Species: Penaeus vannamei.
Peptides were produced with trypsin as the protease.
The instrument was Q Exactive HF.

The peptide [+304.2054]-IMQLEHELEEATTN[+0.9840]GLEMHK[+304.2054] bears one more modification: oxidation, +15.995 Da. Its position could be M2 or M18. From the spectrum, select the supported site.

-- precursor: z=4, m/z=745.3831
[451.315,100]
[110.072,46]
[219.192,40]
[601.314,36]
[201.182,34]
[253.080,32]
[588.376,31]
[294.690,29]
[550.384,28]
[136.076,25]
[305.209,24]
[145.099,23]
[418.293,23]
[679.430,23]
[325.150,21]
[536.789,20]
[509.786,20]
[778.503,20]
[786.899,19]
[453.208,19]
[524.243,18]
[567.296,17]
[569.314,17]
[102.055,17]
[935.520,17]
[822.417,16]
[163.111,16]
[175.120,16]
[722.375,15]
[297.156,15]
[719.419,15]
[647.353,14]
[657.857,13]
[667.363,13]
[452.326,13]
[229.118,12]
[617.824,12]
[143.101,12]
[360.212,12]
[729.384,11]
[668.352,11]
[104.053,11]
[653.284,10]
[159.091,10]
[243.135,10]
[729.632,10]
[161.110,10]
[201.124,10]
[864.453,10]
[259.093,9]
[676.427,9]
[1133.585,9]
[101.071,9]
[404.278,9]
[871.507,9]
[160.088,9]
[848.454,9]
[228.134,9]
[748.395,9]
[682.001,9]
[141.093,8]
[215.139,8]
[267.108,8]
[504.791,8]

Agreement with y6++ at 509.786, b6++ at 536.789 and b7++ at 601.314 is found for M2 but not for M18. M2 bears the modification, and the peptide is [+304.2054]-IM[+15.9949]QLEHELEEATTN[+0.9840]GLEMHK[+304.2054].

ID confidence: secure, 98%
Marked peaks: y1+ 451.32, immonium H 110.07, b7++ 601.31, y2+ 588.38, y2++ 294.69, b1+ 418.29, b6++ 536.79, y6++ 509.79, b10++ 786.90, y7++ 567.30, immonium E 102.06, b5+ 935.52, b11++ 822.42, b9++ 722.38, y3+ 719.42, b8++ 657.86, y8++ 617.82, y3++ 360.21, parent-CH4SO++++ 729.38, y9++ 668.35, immonium M 104.05, internal LE 243.14, parent-CH4SO++++ M+1 729.63, internal EE 259.09, y7+ 1133.59, immonium Q 101.07, y4+ 848.45, y15+++ 682.00, internal LE-CO 215.14, internal EH 267.11